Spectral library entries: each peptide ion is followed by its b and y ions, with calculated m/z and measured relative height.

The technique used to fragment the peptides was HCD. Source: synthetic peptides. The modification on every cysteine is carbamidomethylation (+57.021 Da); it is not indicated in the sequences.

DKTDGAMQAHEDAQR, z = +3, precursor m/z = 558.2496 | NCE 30
```text
m/z=175.119 | relInt=5.75 | id=y_1+
m/z=244.129 | relInt=23.85 | id=b_2+
m/z=303.178 | relInt=1.63 | id=y_2+
m/z=345.177 | relInt=5.56 | id=b_3+
m/z=360.155 | relInt=0.88 | id=b_7++
m/z=374.215 | relInt=12.21 | id=y_3+
m/z=378.175 | relInt=10.94 | id=y_6++
m/z=413.694 | relInt=5.54 | id=y_7++
m/z=424.184 | relInt=0.56 | id=b_8++
m/z=460.204 | relInt=4.68 | id=b_4+
m/z=477.723 | relInt=3.28 | id=y_8++
m/z=489.242 | relInt=10.34 | id=y_4+
m/z=517.225 | relInt=0.57 | id=b_5+
m/z=528.232 | relInt=2.37 | id=b_10++
m/z=543.243 | relInt=14.27 | id=y_9++
m/z=578.762 | relInt=5.62 | id=y_10++
m/z=588.262 | relInt=4.24 | id=b_6+
m/z=592.754 | relInt=1.87 | id=b_11++
m/z=607.273 | relInt=37.79 | id=y_11++
m/z=618.284 | relInt=21.59 | id=y_5+
m/z=650.267 | relInt=0.73 | id=b_12++
m/z=664.786 | relInt=40.53 | id=y_12++
m/z=715.310 | relInt=100.00 | id=y_13++
m/z=719.303 | relInt=2.39 | id=b_7+
m/z=755.343 | relInt=25.71 | id=y_6+
m/z=826.380 | relInt=20.02 | id=y_7+
m/z=847.361 | relInt=1.52 | id=b_8+
m/z=918.399 | relInt=2.48 | id=b_9+
m/z=954.439 | relInt=8.83 | id=y_8+
m/z=1085.479 | relInt=3.29 | id=y_9+
m/z=1156.516 | relInt=0.52 | id=y_10+
m/z=1213.538 | relInt=0.55 | id=y_11+
```

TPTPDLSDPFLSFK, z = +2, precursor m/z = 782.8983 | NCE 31
```text
m/z=147.113 | relInt=10.75 | id=y_1+
m/z=199.108 | relInt=62.79 | id=b_2+
m/z=294.181 | relInt=14.20 | id=y_2+
m/z=300.155 | relInt=25.73 | id=b_3+
m/z=381.213 | relInt=27.93 | id=y_3+
m/z=427.226 | relInt=4.64 | id=y_7++
m/z=494.297 | relInt=10.97 | id=y_4+
m/z=512.235 | relInt=4.62 | id=b_5+
m/z=625.319 | relInt=1.08 | id=b_6+
m/z=633.324 | relInt=47.97 | id=y_11++
m/z=641.366 | relInt=1.30 | id=y_5+
m/z=683.848 | relInt=24.66 | id=y_12++
m/z=732.374 | relInt=5.42 | id=y_13++
m/z=738.419 | relInt=100.00 | id=y_6+
m/z=827.378 | relInt=23.40 | id=b_8+
m/z=853.445 | relInt=12.10 | id=y_7+
m/z=940.477 | relInt=32.08 | id=y_8+
m/z=1053.562 | relInt=24.30 | id=y_9+
m/z=1071.499 | relInt=7.82 | id=b_10+
m/z=1168.589 | relInt=19.47 | id=y_10+
m/z=1184.583 | relInt=1.37 | id=b_11+
m/z=1265.641 | relInt=91.94 | id=y_11+
m/z=1366.689 | relInt=16.74 | id=y_12+
```

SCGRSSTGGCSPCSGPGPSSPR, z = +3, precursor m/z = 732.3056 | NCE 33
```text
m/z=272.172 | relInt=13.99 | id=y_2+
m/z=349.185 | relInt=36.89 | id=y_7++
m/z=359.204 | relInt=11.50 | id=y_3+
m/z=377.696 | relInt=13.54 | id=y_8++
m/z=543.289 | relInt=31.74 | id=y_5+
m/z=549.753 | relInt=100.00 | id=y_11++
m/z=600.310 | relInt=22.56 | id=y_6+
m/z=697.363 | relInt=87.06 | id=y_7+
m/z=754.384 | relInt=70.70 | id=y_8+
m/z=793.326 | relInt=11.91 | id=b_8+
m/z=841.416 | relInt=59.81 | id=y_9+
m/z=850.347 | relInt=32.62 | id=b_9+
m/z=974.423 | relInt=12.66 | id=y_20++
m/z=1001.447 | relInt=31.32 | id=y_10+
m/z=1010.378 | relInt=25.95 | id=b_10+
m/z=1097.410 | relInt=66.60 | id=b_11+
m/z=1098.500 | relInt=98.10 | id=y_11+
```

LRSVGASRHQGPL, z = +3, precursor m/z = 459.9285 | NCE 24
```text
m/z=132.102 | relInt=2.83 | id=y_1+
m/z=229.155 | relInt=41.11 | id=y_2+
m/z=286.176 | relInt=16.22 | id=y_3+
m/z=414.235 | relInt=15.37 | id=y_4+
m/z=414.246 | relInt=15.37 | id=b_8++
m/z=433.236 | relInt=1.97 | id=y_8++
m/z=461.746 | relInt=2.48 | id=y_9++
m/z=482.775 | relInt=53.52 | id=b_9++
m/z=546.805 | relInt=45.78 | id=b_10++
m/z=551.294 | relInt=1.84 | id=y_5+
m/z=554.797 | relInt=3.04 | id=y_11++
m/z=575.315 | relInt=100.00 | id=b_11++
m/z=632.847 | relInt=12.92 | id=y_12++
```